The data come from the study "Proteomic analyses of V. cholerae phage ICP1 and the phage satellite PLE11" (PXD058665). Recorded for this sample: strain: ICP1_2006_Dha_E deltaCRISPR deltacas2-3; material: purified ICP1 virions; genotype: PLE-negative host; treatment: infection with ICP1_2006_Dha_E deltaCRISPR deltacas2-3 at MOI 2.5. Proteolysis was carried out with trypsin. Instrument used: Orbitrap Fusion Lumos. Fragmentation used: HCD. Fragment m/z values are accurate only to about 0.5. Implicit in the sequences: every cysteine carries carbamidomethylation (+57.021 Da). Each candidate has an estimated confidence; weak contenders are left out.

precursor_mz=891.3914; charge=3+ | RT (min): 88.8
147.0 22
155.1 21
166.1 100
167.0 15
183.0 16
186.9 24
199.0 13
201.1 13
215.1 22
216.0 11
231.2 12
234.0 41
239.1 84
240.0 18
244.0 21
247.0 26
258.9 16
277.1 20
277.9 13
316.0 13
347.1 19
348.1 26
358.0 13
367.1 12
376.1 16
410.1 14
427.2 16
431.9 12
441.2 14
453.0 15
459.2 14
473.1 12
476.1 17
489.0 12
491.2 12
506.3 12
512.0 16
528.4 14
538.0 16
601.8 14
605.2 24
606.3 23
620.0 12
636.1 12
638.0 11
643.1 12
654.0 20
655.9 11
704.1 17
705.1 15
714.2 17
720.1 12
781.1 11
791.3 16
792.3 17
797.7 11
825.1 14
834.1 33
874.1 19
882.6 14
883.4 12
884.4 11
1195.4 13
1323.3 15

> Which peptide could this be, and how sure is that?
VM(ox)EM(ox)LSIDHNFEEDMDVEELSK
ID confidence: 0.85
Also possible: VM(ox)EMLSIDHNFEEDM(ox)DVEELSK, probability 0.10

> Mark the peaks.
- y_4^2, 239.1
- y_2, 234.0
- a_3, 348.1
- b_2, 247.0
- y_5, 605.2
- y_1, 147.0
- y_3, 347.1
- y_6, 704.1
- b_3, 376.1
- y_11, 1323.3
- y_7^2, 410.1
- b_10^2, 601.8
- y_4-NH3, 459.2
- b_3-H2O, 358.0
- b_5, 636.1

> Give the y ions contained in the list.
y1, y2, y3, y4, y5, y6, y7 and y11.

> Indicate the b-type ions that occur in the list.
b2, b3, b5 and b10.

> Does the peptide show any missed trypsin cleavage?
None were missed.

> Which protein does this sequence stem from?
Uncharacterized protein ORF127 (ORF127, F1D1F0, Vibrio phage), residues 454 to 475.